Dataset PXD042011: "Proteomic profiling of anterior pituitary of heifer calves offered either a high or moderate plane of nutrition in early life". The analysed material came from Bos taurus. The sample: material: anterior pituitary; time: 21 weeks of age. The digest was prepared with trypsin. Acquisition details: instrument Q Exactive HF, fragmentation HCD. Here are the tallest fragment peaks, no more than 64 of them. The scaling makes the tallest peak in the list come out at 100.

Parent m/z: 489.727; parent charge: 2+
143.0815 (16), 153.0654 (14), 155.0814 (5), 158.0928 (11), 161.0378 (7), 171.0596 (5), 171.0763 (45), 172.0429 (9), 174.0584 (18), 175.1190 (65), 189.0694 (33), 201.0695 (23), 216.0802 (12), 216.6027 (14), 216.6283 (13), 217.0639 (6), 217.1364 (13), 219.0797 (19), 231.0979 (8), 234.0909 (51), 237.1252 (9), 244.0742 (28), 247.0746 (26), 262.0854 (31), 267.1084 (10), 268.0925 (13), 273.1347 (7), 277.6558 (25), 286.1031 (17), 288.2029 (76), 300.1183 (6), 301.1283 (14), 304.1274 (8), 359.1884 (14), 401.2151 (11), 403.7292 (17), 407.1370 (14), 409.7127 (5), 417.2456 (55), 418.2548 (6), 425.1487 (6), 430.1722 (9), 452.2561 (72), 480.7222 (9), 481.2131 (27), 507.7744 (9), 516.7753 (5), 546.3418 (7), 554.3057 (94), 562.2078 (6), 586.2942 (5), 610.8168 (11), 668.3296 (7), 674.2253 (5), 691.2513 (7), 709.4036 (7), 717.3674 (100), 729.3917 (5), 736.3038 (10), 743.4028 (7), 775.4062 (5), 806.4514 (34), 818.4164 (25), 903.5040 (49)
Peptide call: C(cam)TYHELR, high, 99%
Calculated mass: 977.4389 Da
Share of listed intensity explained: 53%
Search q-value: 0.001
Observed mass: 977.439 Da
Cleavage: one end was not made by the enzyme
Residues whose order the peaks leave open: none
Marked peaks: 175.1190 (y1), 288.2029 (y2), 417.2456 (y3), 554.3057 (y4), 277.6558 (y4++), 717.3674 (y5), 359.1884 (y5++), 818.4164 (y6), 409.7127 (y6++), 262.0854 (b2), 425.1487 (b3), 562.2078 (b4), 691.2513 (b5), 158.0928 (y1-NH3), 244.0742 (b2-H2O), 407.1370 (b3-H2O), 234.0909 (a2), 480.7222 (prec-H2O++), 481.2131 (prec-NH3++), 267.1084 (int. HE), 273.1347 (int. YH-CO), 301.1283 (int. YH), 430.1722 (int. YHE)